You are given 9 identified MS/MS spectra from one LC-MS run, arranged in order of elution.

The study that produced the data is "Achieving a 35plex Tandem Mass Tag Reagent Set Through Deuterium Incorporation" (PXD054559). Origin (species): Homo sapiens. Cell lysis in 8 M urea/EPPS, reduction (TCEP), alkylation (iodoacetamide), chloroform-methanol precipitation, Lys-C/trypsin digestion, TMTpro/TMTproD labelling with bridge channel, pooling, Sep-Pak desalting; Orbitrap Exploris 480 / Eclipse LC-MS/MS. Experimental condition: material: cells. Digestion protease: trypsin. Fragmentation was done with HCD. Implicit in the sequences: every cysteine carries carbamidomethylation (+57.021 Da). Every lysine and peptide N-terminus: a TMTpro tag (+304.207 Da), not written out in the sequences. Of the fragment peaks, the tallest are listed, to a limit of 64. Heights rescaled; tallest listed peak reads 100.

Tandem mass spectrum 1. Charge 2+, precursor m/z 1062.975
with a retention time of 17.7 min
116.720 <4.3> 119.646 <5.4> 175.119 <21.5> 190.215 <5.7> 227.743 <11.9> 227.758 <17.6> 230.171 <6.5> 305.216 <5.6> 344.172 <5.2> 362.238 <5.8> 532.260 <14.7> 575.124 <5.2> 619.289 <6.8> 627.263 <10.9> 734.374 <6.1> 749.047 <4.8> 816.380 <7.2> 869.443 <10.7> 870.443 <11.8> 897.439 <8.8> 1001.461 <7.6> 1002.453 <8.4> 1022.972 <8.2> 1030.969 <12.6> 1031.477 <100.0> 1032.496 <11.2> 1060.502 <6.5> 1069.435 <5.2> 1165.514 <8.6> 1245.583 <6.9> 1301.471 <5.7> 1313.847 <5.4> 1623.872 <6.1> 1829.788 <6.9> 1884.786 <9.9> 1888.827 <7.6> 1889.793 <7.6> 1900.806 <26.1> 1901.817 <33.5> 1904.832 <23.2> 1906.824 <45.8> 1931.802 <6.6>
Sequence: GGGGSGGYYGQGGM[Oxidation]SGGGWR [high, 90%]
Modifications: oxidation on M14; Chemical formula: C83[13C]7H130N26[15N]2O30S; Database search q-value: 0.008
Ion assignments: 175.119 y1; 532.260 y5; 870.443 a8 isotope; 869.443 a8; 897.439 b8; 1001.461 y11-CH4SO; 816.380 y9-CH4SO; 1245.583 b11; 619.289 y6; 1060.502 b9; 734.374 b7; 362.238 b1; 305.216 intact tag; 344.172 y2-NH3

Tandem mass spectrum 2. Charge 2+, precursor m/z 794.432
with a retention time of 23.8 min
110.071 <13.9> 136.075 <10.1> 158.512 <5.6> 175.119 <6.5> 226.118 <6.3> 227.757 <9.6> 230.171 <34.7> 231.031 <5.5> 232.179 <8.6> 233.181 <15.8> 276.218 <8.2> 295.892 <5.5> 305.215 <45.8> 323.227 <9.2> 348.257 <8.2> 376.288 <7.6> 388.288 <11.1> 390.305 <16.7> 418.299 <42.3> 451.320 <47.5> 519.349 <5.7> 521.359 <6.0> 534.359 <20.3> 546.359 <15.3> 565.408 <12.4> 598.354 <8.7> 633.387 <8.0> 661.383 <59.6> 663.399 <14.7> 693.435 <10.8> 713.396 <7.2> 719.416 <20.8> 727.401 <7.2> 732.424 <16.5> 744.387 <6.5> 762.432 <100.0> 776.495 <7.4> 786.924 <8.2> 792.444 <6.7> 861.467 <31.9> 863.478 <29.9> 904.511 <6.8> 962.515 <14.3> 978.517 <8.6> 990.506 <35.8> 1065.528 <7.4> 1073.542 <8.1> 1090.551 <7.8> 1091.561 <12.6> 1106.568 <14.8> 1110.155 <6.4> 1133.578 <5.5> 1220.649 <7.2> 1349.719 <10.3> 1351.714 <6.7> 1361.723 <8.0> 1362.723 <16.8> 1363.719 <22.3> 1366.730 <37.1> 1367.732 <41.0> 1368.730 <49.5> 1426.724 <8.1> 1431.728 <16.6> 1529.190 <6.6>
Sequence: LQDAEEM[Oxidation]K [very high, 99%]
Modifications: oxidation on M7; Chemical formula: C55[13C]14H116N12[15N]4O23S; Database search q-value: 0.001
Ion assignments: 762.432 p-CH4SO 2+; 661.383 b3; 451.320 y1; 305.215 intact tag; 418.299 b1; 990.506 b6; 861.467 b5; 863.478 y5-CH4SO; 534.359 y2-CH4SO; 390.305 a1; 732.424 b4; 546.359 b2; 1106.568 y7-CH4SO; 663.399 y3-CH4SO; 962.515 a6; 598.354 y2; 1073.542 b7-CH4SO; 633.387 a3; 727.401 y3; 792.444 y4-CH4SO

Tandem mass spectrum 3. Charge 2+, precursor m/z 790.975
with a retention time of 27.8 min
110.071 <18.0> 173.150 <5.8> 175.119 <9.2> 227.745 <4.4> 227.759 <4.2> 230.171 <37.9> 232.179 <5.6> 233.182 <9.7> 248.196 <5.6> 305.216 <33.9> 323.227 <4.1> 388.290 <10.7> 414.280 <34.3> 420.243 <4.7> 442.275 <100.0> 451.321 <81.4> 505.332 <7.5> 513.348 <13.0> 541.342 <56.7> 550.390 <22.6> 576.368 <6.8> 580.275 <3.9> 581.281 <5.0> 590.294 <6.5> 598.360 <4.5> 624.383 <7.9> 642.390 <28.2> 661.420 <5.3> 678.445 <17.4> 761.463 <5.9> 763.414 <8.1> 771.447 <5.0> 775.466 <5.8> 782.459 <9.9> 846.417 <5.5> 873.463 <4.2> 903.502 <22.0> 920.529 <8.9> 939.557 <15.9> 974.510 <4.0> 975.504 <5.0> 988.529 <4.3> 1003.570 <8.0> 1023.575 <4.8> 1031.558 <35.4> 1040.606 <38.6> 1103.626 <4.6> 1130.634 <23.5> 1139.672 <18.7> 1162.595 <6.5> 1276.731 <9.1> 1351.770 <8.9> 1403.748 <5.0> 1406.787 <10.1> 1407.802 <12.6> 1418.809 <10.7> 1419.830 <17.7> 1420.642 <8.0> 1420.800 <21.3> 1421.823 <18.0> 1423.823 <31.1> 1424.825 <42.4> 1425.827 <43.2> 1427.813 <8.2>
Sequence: HVTFNQVK [very high, 99%]
Modifications: only the fixed ones; Chemical formula: C60[13C]14H119N15[15N]4O18; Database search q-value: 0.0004
Ion assignments: 442.275 b1; 451.321 y1; 541.342 b2; 1040.606 y6; 1031.558 b6; 414.280 a1; 305.216 intact tag; 642.390 b3; 1130.634 b7; 550.390 y2; 903.502 b5; 1139.672 y7; 110.071 imm. H; 678.445 y3; 939.557 y5; 513.348 a2; 782.459 p-NH3 2+; 1003.570 a6; 624.383 b3-H2O; 775.466 y4-NH3; 661.420 y3-NH3; 771.447 b4-H2O; 1023.575 y6-NH3

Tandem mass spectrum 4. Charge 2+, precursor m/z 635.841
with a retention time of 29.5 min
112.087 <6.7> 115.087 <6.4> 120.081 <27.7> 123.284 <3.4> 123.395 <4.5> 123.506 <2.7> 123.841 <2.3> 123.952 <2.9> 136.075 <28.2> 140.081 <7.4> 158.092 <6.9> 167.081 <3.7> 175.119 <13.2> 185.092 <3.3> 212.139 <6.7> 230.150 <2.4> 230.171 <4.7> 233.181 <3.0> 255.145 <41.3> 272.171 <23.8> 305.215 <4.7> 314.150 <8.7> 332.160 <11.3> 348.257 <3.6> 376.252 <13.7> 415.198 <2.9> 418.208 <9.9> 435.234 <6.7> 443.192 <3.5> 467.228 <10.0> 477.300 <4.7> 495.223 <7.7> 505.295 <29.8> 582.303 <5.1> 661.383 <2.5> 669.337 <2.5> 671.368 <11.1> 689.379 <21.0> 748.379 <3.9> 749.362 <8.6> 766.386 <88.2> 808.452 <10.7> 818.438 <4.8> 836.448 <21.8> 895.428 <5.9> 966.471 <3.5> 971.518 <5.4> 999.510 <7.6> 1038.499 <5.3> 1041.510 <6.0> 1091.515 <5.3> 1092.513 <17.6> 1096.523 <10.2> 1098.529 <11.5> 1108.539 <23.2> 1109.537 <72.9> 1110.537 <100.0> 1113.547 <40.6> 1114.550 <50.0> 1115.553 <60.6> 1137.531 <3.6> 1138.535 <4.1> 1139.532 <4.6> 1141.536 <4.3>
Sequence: AEPSFYPR [very high, 99%]
Modifications: only the fixed ones; Chemical formula: C53[13C]7H88N12[15N]2O16; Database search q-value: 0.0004
Ion assignments: 766.386 y6; 255.145 y2-NH3; 505.295 b2; 136.075 imm. Y; 120.081 imm. F; 272.171 y2; 836.448 b5; 689.379 b4; 376.252 b1; 175.119 y1; 332.160 int(PSF); 671.368 b4-H2O; 808.452 a5; 418.208 y3-NH3; 314.150 int(PSF-H2O); 749.362 y6-NH3; 495.223 int(PSFY); 999.510 b6; 158.092 y1-NH3; 112.087 imm. R-NH3; 435.234 y3; 895.428 y7; 971.518 a6; 582.303 y4; 818.438 b5-H2O; 305.215 intact tag; 477.300 a2; 748.379 y6-H2O; 167.081 int(PS-H2O); 348.257 a1; 185.092 int(PS); 669.337 y5; 661.383 a4

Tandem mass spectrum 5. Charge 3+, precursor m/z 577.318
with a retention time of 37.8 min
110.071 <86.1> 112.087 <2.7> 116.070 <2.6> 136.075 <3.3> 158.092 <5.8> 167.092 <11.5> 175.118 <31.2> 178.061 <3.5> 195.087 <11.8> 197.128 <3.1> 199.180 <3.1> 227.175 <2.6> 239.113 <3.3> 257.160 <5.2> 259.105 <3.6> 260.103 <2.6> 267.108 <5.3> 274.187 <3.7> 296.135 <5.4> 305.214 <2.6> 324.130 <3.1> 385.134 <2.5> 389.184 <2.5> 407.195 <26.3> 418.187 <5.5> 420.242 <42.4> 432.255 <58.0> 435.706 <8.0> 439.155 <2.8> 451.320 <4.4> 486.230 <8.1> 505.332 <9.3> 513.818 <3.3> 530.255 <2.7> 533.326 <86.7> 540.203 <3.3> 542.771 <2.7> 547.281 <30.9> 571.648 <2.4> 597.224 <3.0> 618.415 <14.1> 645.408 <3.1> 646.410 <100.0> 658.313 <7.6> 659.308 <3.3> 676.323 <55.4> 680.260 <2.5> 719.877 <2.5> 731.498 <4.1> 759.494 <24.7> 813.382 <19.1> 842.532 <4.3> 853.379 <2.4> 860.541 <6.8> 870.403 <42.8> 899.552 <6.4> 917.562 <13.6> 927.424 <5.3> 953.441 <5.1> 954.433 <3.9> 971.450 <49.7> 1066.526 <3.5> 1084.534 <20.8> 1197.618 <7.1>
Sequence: DLLLTGHEDGTVR [very high, 99%]
Modifications: only the fixed ones; Chemical formula: C68[13C]7H125N19[15N]2O25; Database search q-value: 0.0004
Ion assignments: 646.410 b3; 533.326 b2; 110.071 imm. H; 432.255 y4; 676.323 y6; 971.450 y9; 870.403 y8; 420.242 b1; 175.118 y1; 547.281 y5; 407.195 y7 2+; 759.494 b4; 1084.534 y10; 813.382 y7; 618.415 a3; 917.562 b6; 195.087 int(GH); 167.092 int(GH-CO); 505.332 a2; 486.230 y9 2+; 435.706 y8 2+; 658.313 y6-H2O; 1197.618 y11; 860.541 b5; 899.552 b6-H2O; 158.092 y1-NH3; 296.135 int(TGH); 267.108 int(HE); 257.160 y2-NH3; 953.441 y9-H2O; 842.532 b5-H2O; 731.498 a4; 954.433 y9-NH3; 274.187 y2; 1066.526 y10-H2O; 239.113 int(HE-CO); 324.130 int(GHE); 199.180 int(LL-CO); 439.155 int(GHED); 530.255 y5-NH3; 112.087 imm. R-NH3; 542.771 y10 2+; 227.175 int(LL); 305.214 intact tag; 719.877 b11-H2O 2+; 853.379 y8-NH3

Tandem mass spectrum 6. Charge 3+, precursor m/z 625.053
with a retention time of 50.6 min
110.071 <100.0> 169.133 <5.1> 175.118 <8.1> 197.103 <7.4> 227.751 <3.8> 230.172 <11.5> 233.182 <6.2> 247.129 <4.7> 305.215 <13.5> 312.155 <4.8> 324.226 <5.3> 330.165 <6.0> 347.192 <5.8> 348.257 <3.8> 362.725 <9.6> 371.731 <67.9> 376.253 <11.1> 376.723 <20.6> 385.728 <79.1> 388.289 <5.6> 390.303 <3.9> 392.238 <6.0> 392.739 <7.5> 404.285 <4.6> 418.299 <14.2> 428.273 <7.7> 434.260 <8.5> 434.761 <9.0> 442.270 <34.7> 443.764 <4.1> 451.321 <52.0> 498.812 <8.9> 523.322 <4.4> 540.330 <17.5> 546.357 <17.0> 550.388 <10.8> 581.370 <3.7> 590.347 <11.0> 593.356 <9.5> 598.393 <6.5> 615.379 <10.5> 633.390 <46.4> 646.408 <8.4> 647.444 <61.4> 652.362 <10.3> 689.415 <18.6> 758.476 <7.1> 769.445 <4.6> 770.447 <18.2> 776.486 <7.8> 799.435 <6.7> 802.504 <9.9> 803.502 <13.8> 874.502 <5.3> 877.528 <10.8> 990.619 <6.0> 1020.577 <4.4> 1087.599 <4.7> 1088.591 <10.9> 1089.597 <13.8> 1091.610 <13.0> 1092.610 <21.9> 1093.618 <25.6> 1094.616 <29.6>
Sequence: LQSHLLTEPVK [very high, 99%]
Modifications: only the fixed ones; Chemical formula: C73[13C]14H147N17[15N]4O23; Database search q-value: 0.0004
Ion assignments: 110.071 imm. H; 385.728 b4 2+; 647.444 y3; 451.321 y1; 633.390 b3; 442.270 b5 2+; 376.723 b4-H2O 2+; 770.447 b4; 540.330 b7-H2O 2+; 546.357 b2; 418.299 b1; 305.215 intact tag; 877.528 y5; 550.388 y2; 615.379 b3-H2O; 498.812 b6 2+; 776.486 y4; 758.476 y4-H2O; 990.619 y6; 324.226 y3 2+; 390.303 a1

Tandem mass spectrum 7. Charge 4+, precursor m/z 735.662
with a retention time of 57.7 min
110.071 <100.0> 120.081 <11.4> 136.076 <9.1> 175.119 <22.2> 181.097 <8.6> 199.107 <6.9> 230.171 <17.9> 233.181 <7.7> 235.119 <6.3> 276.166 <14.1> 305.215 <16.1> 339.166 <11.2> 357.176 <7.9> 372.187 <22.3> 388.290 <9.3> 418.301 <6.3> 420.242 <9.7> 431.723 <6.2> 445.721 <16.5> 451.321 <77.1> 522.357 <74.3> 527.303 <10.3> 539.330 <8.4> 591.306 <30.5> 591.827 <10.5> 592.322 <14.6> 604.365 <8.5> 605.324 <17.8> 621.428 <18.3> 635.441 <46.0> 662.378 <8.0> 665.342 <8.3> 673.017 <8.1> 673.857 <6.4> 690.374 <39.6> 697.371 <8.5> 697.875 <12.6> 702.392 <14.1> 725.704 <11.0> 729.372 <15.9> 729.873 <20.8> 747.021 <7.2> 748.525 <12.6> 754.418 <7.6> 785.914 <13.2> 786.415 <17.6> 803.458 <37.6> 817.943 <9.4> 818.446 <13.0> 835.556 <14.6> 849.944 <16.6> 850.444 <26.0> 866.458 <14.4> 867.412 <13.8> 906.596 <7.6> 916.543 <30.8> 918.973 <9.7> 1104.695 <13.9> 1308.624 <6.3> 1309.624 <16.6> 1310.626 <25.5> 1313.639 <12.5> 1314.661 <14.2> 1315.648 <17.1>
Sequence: DGNVLLHEM[Oxidation]QIQHPTASLIAK [very high, 99%]
Modifications: oxidation on M9; Chemical formula: C117[13C]14H217N31[15N]4O38S; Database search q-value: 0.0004
Ion assignments: 110.071 imm. H; 451.321 y1; 522.357 y2; 635.441 y3; 690.374 b4; 803.458 b5; 916.543 b6; 591.306 b3; 850.444 b12 2+ isotope; 729.873 b10 2+ isotope; 786.415 b11 2+ isotope; 849.944 b12 2+; 305.215 intact tag; 729.372 b10 2+; 835.556 y5; 1104.695 y8; 785.914 b11 2+; 748.525 y4; 591.827 b8 2+; 527.303 b7 2+; 420.242 b1; 181.097 int(PT-H2O); 665.342 b9 2+; 662.378 a4; 357.176 int(PTAS); 906.596 y6; 199.107 int(PT); 235.119 int(HP)

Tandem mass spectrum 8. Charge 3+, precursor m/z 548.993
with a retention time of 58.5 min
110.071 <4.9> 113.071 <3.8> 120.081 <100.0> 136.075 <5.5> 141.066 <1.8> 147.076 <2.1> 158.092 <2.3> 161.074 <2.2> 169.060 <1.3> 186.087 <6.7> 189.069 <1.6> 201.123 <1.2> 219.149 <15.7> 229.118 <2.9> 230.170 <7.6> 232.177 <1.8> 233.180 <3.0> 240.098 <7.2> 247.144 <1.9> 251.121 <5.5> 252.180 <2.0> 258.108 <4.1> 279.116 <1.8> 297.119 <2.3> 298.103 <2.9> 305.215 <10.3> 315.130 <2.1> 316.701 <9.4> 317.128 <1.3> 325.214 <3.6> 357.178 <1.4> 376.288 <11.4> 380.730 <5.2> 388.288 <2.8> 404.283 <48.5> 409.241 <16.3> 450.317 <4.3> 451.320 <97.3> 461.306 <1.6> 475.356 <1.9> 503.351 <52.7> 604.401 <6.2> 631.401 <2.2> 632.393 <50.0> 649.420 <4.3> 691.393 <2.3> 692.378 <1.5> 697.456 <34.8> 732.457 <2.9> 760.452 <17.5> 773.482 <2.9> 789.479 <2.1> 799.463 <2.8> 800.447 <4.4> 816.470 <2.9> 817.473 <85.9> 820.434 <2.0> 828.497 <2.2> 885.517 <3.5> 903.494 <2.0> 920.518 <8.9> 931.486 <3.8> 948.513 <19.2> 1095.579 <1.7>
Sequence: VVEQGMFVK [very high, 99%]
Modifications: only the fixed ones; Chemical formula: C63[13C]14H127N13[15N]4O19S; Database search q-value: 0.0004
Ion assignments: 120.081 imm. F; 451.320 y1; 817.473 b5; 503.351 b2; 632.393 b3; 404.283 b1; 697.456 y3; 948.513 b6; 760.452 b4; 219.149 int(FV-CO); 376.288 a1; 305.215 intact tag; 920.518 a6; 240.098 int(EQ-H2O); 186.087 int(QG); 604.401 a3; 251.121 int(MF-CO); 800.447 b5-NH3; 258.108 int(EQ); 931.486 b6-NH3; 885.517 y5; 229.118 int(VE); 732.457 a4; 799.463 b5-H2O; 158.092 int(QG-CO); 297.119 int(EQG-H2O); 828.497 y4; 161.074 int(GM-CO); 789.479 a5; 315.130 int(EQG); 247.144 int(FV); 475.356 a2; 279.116 int(MF); 1095.579 b7; 189.069 int(GM); 357.178 int(VEQ); 317.128 int(QGM); 201.123 int(VE-CO)

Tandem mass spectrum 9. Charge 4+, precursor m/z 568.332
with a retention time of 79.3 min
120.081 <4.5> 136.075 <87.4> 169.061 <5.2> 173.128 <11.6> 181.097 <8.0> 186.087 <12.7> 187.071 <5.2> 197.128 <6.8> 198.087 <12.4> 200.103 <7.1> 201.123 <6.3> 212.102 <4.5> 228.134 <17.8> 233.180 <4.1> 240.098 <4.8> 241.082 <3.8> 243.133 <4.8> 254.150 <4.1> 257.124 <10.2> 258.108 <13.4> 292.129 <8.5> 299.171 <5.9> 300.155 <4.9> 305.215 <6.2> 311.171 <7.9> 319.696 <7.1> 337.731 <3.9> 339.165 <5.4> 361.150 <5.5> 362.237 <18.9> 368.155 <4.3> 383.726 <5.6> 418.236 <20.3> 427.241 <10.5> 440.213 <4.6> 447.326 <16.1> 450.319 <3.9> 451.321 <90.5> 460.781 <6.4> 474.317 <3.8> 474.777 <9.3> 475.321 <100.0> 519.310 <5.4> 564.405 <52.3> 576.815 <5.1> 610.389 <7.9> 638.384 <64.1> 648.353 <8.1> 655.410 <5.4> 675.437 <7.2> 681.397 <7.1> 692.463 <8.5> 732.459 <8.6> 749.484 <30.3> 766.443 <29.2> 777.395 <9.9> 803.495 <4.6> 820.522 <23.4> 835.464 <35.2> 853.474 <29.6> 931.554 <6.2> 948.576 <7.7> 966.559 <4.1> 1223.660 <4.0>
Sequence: GIYQSLEGAVQAGQLK [very high, 99%]
Modifications: only the fixed ones; Chemical formula: C89[13C]14H170N22[15N]4O30; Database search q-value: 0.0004
Ion assignments: 475.321 b2; 451.321 y1; 136.075 imm. Y; 638.384 b3; 564.405 y2; 835.464 b5-H2O; 749.484 y4; 853.474 b5; 766.443 b4; 820.522 y5; 362.237 b1; 228.134 int(VQ); 447.326 a2; 258.108 int(EGA); 186.087 int(GQ); 173.128 int(SL-CO); 257.124 int(QAG); 732.459 y4-NH3; 292.129 int(YQ); 692.463 y3; 610.389 a3; 948.576 y6; 675.437 y3-NH3; 200.103 int(QA); 201.123 int(SL); 305.215 intact tag; 931.554 y6-NH3; 299.171 int(AVQ); 187.071 int(EG); 169.061 int(EG-H2O); 300.155 int(LEG); 240.098 int(EGA-H2O); 243.133 int(LE); 803.495 y5-NH3; 966.559 b6; 1223.660 b9